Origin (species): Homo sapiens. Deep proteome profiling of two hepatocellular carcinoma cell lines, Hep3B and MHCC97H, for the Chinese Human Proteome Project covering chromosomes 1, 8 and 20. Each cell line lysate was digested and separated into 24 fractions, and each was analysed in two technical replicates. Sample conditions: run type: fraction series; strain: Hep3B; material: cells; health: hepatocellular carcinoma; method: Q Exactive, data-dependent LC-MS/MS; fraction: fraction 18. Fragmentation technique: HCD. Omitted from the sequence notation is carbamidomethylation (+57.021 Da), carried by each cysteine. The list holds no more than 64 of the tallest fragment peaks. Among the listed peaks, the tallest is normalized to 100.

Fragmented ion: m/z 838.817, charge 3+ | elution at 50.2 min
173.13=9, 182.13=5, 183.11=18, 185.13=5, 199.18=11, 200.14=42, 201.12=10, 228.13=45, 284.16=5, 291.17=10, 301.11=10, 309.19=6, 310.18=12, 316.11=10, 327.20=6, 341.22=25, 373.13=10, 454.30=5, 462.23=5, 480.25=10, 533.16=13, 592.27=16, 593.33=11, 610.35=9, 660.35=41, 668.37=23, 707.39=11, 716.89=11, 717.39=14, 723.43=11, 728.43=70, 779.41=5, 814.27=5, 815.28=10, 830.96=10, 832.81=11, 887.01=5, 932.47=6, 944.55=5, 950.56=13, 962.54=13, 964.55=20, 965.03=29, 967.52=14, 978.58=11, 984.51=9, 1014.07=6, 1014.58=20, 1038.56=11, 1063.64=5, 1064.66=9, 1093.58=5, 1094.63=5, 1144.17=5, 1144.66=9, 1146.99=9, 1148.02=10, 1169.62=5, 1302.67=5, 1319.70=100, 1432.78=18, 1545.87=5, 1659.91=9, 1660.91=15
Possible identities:
- QVVSTLLINIIPEDHIPLNLSGK isolated at M+1, 0.90
Theoretical neutral mass: 2512.4265 Da
Explained intensity: 59%
Protein match: DNA-directed RNA polymerase I subunit RPA1 (POLR1A, O95602)
Order not shown by the fragments: Q1-V2, S4-L7, P12-D14, H15-I16, P17-L20, S21-K23
Labelled peaks: {"y3+": 291.17, "y7+": 728.43, "y9+": 978.58, "y12+": 1319.70, "y12++": 660.35, "y13+": 1432.78, "y13++": 716.89, "y14+": 1545.87, "y15+": 1659.91, "y16++": 887.01, "b2+": 228.13, "b3+": 327.20, "y12-NH3+": 1302.67, "b3-H2O+": 309.19, "b3-NH3+": 310.18, "b9-H2O+": 950.56, "b10-H2O+": 1063.64, "a2+": 200.14, "p-NH3+++": 832.81, "internal LS-CO": 173.13, "internal LS-H2O": 183.11, "internal LS": 201.12, "internal LIN": 341.22, "internal LLIN": 454.30, "internal PEDHI": 592.27, "y13++ 13C": 717.39, "y15+ 13C": 1660.91}